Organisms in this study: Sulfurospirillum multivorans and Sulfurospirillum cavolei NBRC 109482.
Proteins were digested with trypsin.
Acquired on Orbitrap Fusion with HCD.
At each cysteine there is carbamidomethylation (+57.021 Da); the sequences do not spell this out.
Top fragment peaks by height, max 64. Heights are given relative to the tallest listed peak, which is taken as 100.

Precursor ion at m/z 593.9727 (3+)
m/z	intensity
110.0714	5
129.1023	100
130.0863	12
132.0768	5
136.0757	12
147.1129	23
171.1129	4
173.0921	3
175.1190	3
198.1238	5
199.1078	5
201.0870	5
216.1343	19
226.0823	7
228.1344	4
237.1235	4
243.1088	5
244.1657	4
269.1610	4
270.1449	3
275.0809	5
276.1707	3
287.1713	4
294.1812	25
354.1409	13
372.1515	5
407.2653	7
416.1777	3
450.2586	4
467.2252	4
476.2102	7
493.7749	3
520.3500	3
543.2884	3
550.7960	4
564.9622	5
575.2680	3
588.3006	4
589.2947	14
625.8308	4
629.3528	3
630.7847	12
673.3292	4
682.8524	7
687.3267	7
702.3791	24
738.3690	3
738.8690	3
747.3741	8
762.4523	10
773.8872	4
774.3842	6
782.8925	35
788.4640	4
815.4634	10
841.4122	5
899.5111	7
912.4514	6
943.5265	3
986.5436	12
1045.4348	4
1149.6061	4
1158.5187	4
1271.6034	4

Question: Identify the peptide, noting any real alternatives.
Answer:
1. SKAENTYSHNQLLFK	99%

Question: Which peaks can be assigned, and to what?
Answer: Imm-H (110.0714), y1-H2O (129.1023), y1-NH3 (130.0863), Imm-Y (136.0757), y1 (147.1129), int. AE-CO (173.0921), b2-H2O (198.1238), b2-NH3 (199.1078), int. AE (201.0870), b2 (216.1343), int. NQ (243.1088), b3-H2O (269.1610), b3-NH3 (270.1449), y2-H2O (276.1707), b3 (287.1713), y2 (294.1812), y3 (407.2653), int. AENT (416.1777), y7++ (450.2586), y8++ (493.7749), y4 (520.3500), y14+++ (564.9622), precursor-NH3+++ (588.3006), y10++ (625.8308), b11++ (630.7847), y11++ (682.8524), b12++ (687.3267), y12-H2O++ (738.3690), y12-H2O++ M+1 (738.8690), y12++ (747.3741), y6 (762.4523), y13-H2O++ (773.8872), y13-NH3++ (774.3842), y13++ (782.8925), y7 (899.5111), y8 (986.5436), y9 (1149.6061)